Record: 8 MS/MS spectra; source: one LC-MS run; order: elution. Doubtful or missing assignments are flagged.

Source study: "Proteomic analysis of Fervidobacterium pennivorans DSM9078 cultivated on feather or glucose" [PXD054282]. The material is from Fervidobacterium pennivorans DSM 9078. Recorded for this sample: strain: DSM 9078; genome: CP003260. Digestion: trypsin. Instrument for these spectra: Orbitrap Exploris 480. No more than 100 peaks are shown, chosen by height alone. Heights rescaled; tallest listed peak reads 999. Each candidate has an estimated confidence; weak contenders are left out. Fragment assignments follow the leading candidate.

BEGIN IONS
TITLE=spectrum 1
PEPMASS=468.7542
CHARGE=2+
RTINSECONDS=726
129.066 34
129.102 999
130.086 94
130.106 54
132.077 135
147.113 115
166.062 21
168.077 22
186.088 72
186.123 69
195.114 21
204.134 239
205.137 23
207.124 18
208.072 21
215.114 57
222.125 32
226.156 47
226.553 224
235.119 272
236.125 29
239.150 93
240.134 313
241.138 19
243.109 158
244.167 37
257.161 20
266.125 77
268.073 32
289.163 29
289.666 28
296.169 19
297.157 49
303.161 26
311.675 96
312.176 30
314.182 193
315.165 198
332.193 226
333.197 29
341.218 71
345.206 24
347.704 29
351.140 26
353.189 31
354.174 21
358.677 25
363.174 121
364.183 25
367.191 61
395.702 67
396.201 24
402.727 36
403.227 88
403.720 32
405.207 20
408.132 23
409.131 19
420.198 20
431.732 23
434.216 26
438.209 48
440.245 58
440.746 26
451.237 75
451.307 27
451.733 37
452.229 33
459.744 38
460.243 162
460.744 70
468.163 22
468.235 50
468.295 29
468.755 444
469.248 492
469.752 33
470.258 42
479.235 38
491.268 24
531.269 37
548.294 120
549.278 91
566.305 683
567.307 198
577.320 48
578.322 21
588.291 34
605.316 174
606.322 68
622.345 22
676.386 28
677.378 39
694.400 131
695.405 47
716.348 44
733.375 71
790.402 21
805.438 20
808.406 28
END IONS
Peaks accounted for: 147.113 y1+; 204.134 y2+; 332.193 y3+; 566.305 y5+; 694.400 y6+; 347.704 y6++; 440.245 y8++; 243.109 b3+; 605.316 b6+; 303.161 b6++; 733.375 b7+; 367.191 b7++; 790.402 b8+; 395.702 b8++; 129.102 y1-H2O+; 130.086 y1-NH3+; 186.123 y2-H2O+; 314.182 y3-H2O+; 315.165 y3-NH3+; 452.229 y4-NH3+; 549.278 y5-NH3+; 677.378 y6-NH3+; 805.438 y7-NH3+; 431.732 y8-NH3++; 354.174 b4-NH3+; 588.291 b6-NH3+; 716.348 b7-NH3+; 358.677 b7-NH3++; 215.114 a3+; 577.320 a6+; 460.243 p-NH3++; 468.755 p++; 186.088 int. GQ; 207.124 int. PH-CO; 226.156 int. KP; 235.119 int. PH; 257.161 int. QK; 266.125 int. HQ; 420.198 int. PHQG; 130.106 y1-H2O+ 13C; 205.137 y2+ 13C; 236.125 int. PH 13C; 333.197 y3+ 13C; 396.201 b8++ 13C; 440.746 y8++ 13C; 460.744 p-NH3++ 13C; 567.307 y5+ 13C; 578.322 a6+ 13C; 606.322 b6+ 13C; 695.405 y6+ 13C
Best match: GGQKPHQGK, 0.90
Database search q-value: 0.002
Protein's organism: Fervidobacterium pennivorans

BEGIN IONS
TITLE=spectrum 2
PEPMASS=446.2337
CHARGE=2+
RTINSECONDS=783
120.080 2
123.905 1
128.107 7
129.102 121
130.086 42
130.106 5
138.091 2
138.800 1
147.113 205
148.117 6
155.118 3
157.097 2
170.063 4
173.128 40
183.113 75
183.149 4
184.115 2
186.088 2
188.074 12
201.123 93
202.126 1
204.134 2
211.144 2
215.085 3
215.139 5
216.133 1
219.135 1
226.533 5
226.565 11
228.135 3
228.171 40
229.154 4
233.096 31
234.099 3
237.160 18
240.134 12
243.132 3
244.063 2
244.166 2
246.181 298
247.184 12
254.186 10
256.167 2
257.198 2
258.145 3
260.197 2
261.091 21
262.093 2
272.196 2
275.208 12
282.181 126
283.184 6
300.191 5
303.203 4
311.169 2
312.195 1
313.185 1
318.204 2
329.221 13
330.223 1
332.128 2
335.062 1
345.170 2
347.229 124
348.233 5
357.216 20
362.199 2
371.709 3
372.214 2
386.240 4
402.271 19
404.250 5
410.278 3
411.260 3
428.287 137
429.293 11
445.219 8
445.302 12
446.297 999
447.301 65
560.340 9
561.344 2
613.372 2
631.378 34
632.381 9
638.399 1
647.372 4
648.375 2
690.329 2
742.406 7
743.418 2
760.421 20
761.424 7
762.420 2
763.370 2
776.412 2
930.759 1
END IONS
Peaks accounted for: 147.113 y1+; 275.208 y2+; 404.250 y3+; 560.340 y5+; 631.378 y6+; 760.421 y7+; 261.091 b2+; 332.128 b3+; 129.102 y1-H2O+; 130.086 y1-NH3+; 257.198 y2-H2O+; 386.240 y3-H2O+; 613.372 y6-H2O+; 742.406 y7-H2O+; 371.709 y7-H2O++; 233.096 a2+; 228.135 int. AGV; 357.216 int. VEK; 130.106 y1-H2O+ 13C; 148.117 y1+ 13C; 234.099 a2+ 13C; 262.093 b2+ 13C; 372.214 y7-H2O++ 13C; 561.344 y5+ 13C; 632.381 y6+ 13C; 761.424 y7+ 13C
Best match: MEAGVEKK, 0.90
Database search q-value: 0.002
Protein's organism: Fervidobacterium pennivorans

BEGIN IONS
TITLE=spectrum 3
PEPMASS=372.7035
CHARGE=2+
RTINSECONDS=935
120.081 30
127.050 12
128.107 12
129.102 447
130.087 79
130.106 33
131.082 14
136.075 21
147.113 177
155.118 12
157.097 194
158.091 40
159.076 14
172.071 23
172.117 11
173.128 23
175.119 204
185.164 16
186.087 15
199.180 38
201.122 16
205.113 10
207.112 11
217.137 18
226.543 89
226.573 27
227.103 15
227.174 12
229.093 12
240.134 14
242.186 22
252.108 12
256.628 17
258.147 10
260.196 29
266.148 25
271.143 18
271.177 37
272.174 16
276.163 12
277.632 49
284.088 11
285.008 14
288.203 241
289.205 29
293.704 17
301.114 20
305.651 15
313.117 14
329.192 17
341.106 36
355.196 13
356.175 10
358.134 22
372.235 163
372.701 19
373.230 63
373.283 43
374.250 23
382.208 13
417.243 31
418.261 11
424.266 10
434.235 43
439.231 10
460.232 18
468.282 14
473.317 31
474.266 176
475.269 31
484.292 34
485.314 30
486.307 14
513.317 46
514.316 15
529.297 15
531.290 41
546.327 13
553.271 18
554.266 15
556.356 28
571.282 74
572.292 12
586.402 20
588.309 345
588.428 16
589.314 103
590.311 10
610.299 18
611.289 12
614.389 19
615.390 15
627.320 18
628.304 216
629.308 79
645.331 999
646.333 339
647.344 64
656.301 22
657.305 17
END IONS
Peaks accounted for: 175.119 y1+; 288.203 y2+; 417.243 y3+; 474.266 y4+; 588.309 y5+; 645.331 y6+; 157.097 b2+; 271.143 b3+; 158.091 y1-NH3+; 271.177 y2-NH3+; 571.282 y5-NH3+; 627.320 y6-H2O+; 628.304 y6-NH3+; 129.102 a2+; 372.701 p++; 172.071 int. GN; 229.093 int. GNG; 301.114 int. NGE; 358.134 int. GNGE; 130.106 a2+ 13C; 289.205 y2+ 13C; 475.269 y4+ 13C; 589.314 y5+ 13C; 590.311 y5+ 13C2; 629.308 y6-NH3+ 13C; 646.333 y6+ 13C
Best match: VGNGEIR, 0.95
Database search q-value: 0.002
Protein's organism: Fervidobacterium pennivorans

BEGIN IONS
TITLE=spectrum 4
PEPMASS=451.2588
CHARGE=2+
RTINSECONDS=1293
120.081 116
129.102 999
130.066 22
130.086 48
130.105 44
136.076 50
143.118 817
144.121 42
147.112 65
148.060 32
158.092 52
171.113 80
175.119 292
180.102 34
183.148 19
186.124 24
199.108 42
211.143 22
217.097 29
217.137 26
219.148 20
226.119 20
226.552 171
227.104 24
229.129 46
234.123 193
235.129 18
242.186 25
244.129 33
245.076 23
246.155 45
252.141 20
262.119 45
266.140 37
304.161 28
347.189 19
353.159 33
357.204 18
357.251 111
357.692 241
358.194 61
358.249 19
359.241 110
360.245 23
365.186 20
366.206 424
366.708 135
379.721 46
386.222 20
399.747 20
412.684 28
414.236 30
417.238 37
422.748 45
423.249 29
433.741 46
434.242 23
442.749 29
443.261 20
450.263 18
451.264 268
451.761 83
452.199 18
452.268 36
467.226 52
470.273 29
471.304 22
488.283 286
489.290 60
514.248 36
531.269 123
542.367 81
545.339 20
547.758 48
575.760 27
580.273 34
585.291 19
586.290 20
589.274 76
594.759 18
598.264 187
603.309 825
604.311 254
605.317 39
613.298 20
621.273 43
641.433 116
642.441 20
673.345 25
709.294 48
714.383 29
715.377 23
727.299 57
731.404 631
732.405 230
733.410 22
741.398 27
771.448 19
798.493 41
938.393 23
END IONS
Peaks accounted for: no assignments
Best match: no reliable match

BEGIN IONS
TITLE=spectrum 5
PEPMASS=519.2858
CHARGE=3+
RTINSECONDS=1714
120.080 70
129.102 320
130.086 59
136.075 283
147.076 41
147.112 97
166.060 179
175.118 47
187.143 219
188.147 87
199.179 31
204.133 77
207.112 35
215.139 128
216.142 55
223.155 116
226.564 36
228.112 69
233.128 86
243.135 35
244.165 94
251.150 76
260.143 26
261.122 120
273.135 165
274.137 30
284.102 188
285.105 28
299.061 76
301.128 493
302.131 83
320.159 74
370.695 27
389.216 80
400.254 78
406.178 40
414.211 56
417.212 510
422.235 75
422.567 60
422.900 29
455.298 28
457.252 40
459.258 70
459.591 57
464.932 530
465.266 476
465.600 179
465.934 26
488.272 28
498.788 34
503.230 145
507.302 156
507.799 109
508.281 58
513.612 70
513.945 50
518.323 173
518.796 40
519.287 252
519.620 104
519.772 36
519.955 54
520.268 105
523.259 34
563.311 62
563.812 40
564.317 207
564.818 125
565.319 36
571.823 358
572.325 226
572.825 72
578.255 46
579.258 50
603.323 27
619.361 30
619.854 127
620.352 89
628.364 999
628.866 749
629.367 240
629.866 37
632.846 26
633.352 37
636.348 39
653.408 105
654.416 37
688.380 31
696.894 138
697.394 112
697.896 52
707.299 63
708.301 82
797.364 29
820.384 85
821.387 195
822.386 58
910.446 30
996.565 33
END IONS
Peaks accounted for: 147.112 y1+; 244.165 y2+; 653.408 y6+; 507.302 y9++; 571.823 y10++; 628.364 y11++; 696.894 y12++; 464.932 y12+++; 301.128 b2+; 414.211 b3+; 129.102 y1-H2O+; 130.086 y1-NH3+; 996.565 y9-NH3+; 498.788 y9-NH3++; 563.311 y10-NH3++; 619.361 y11-H2O++; 619.854 y11-NH3++; 688.380 y12-NH3++; 273.135 a2+; 513.612 p-NH3+++; 519.287 p+++; 120.080 imm. F; 136.075 imm. Y; 274.137 a2+ 13C; 302.131 b2+ 13C; 465.266 y12+++ 13C; 465.600 y12+++ 13C2; 465.934 y12+++ 13C3; 507.799 y9++ 13C; 513.945 p-NH3+++ 13C; 519.620 p+++ 13C; 519.955 p+++ 13C2; 563.812 y10-NH3++ 13C; 572.325 y10++ 13C; 572.825 y10++ 13C2; 620.352 y11-NH3++ 13C; 628.866 y11++ 13C; 629.367 y11++ 13C2; 629.866 y11++ 13C3; 654.416 y6+ 13C; 697.394 y12++ 13C; 697.896 y12++ 13C2
Best match: YHIEGFRPGRVPK, 0.95
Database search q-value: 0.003
Protein's organism: Fervidobacterium pennivorans

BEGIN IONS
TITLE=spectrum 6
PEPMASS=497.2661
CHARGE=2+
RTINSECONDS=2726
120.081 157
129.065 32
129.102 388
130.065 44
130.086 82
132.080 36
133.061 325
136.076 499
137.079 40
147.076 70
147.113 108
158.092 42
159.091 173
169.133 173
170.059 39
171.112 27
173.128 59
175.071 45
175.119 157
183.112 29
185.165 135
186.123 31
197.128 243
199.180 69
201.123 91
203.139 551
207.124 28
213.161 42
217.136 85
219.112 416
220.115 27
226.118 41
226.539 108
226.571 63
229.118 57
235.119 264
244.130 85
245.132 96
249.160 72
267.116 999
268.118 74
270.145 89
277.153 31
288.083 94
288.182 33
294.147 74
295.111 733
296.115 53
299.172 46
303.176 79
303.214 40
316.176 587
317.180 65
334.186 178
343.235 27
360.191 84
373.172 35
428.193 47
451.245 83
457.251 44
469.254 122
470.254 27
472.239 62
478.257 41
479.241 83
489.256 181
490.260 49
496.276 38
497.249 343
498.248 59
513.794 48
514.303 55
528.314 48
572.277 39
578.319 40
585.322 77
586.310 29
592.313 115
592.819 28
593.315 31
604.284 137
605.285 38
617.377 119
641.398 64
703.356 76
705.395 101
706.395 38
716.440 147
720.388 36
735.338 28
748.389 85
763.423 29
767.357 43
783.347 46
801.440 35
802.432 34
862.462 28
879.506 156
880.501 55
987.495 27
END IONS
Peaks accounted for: no assignments
Best match: no reliable match

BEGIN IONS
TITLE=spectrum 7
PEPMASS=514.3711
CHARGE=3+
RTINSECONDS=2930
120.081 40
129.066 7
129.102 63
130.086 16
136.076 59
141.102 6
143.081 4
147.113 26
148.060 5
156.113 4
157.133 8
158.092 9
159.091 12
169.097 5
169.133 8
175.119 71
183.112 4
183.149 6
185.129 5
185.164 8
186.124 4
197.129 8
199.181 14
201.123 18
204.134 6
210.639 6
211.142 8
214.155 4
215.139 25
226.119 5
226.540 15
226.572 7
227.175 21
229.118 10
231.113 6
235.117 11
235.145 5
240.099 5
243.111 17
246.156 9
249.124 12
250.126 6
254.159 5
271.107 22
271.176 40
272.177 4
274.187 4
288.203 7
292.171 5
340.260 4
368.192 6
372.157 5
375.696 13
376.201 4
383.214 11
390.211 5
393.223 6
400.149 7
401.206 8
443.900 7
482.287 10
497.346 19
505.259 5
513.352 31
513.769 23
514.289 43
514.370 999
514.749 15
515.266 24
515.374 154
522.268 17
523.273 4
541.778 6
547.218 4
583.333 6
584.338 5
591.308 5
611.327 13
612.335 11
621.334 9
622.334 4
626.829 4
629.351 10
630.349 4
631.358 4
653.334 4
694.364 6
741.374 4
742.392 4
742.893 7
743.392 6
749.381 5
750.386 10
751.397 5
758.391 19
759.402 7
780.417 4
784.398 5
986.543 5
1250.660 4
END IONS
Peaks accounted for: no assignments
Best match: unknown

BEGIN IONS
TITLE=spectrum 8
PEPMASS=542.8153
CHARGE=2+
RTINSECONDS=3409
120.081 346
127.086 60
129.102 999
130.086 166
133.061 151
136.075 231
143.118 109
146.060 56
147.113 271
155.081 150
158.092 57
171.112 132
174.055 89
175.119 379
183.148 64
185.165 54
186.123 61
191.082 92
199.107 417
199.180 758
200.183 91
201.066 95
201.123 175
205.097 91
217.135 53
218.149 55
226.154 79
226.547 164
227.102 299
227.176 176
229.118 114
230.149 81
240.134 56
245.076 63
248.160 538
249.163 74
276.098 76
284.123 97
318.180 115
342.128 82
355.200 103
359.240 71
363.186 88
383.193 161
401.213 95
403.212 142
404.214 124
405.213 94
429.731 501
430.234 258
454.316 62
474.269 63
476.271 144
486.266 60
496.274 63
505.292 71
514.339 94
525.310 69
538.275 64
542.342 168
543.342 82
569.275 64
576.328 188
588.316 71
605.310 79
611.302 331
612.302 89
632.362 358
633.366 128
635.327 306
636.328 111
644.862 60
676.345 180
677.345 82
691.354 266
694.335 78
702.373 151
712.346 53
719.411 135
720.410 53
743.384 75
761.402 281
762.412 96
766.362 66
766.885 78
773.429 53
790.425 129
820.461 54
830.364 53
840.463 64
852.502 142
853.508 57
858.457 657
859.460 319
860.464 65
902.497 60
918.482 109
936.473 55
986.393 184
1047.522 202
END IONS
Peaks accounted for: 147.113 y1+; 248.160 y2+; 363.186 y3+; 476.271 y4+; 632.362 y6+; 761.402 y7+; 858.457 y8+; 429.731 y8++; 227.176 b2+; 129.102 y1-H2O+; 130.086 y1-NH3+; 230.149 y2-H2O+; 199.180 a2+; 284.123 int. PEG; 383.193 int. PEGV; 496.274 int. PEGVL; 611.302 int. PEGVLD; 200.183 a2+ 13C; 249.163 y2+ 13C; 430.234 y8++ 13C; 612.302 int. PEGVLD 13C; 633.366 y6+ 13C; 762.412 y7+ 13C; 859.460 y8+ 13C; 860.464 y8+ 13C2
Best match: ILPEGVLDTK, 0.99
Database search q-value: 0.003
Protein's organism: Fervidobacterium pennivorans
Looks chimeric with: RVVVIGGGNVAMDIAR, 3+, precursor 542.97. Ions: 175.119 y1+; 359.240 y3+; 454.316 b4+; 474.269 y4+; 605.310 y5+; 676.345 y6+; 852.502 b9+